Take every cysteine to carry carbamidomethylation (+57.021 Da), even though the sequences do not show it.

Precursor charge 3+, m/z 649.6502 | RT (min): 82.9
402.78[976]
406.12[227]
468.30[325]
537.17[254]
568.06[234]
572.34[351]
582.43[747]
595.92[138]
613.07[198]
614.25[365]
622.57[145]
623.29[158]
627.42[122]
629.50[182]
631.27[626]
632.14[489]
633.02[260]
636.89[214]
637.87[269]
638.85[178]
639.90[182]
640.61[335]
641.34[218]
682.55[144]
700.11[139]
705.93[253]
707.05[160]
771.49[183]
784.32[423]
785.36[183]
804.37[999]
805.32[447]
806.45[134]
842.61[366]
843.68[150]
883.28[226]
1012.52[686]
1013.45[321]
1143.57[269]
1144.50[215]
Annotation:
402.78: y7 2+
406.12: y3
468.30: y8 2+
537.17: y4
572.34: b10 2+
582.43: y10 2+
637.87: y11-H2O 2+
682.55: y12 2+
705.93: b13 2+
771.49: b14 2+
784.32: b7
785.36: b7 isotope
804.37: y7
805.32: y7 isotope
883.28: b8
1012.52: b9
1013.45: b9 isotope
1143.57: b10
1144.50: b10 isotope
Shortlist: {"LELDLAEVEMPGLMACR": "confident, 99%"}
PTMs: only the fixed ones
Chemical formula: C82H139N21O27S3
Intensity explained: 60%
Bond coverage: 7 of 16
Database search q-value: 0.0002
Neutral mass: 1945.929 Da
Order not shown by the fragments: L1-L5, A6-E7, P11-L13, A15-R17

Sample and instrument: Protease used: trypsin. Precursor fragmentation: CID. Fragments were measured at unit resolution, so match them within 0.5 m/z.